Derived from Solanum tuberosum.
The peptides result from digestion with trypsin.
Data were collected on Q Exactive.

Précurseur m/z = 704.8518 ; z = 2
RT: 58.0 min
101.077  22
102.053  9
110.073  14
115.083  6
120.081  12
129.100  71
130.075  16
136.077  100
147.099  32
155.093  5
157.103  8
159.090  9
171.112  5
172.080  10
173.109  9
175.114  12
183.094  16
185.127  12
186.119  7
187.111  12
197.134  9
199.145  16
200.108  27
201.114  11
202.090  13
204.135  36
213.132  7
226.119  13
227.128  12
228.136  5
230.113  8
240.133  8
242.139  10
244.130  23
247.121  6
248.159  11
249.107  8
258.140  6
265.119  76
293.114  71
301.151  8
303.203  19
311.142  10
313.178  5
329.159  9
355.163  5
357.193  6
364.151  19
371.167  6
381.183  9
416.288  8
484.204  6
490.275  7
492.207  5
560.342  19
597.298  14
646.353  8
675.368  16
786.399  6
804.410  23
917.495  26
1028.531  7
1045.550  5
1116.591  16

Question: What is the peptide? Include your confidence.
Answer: YEAQLEDGSLVGK
Match probability: 0.99

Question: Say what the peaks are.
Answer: imm Y = 136.077, y2 = 204.135, a2 = 265.119, b2 = 293.114, y3 = 303.203, b3 = 364.151, y4 = 416.288, b4 = 492.207, y6 = 560.342, y7 = 675.368, y8-18 = 786.399, y8 = 804.410, y9 = 917.495, y10-17 = 1028.531, y10 = 1045.550, y11 = 1116.591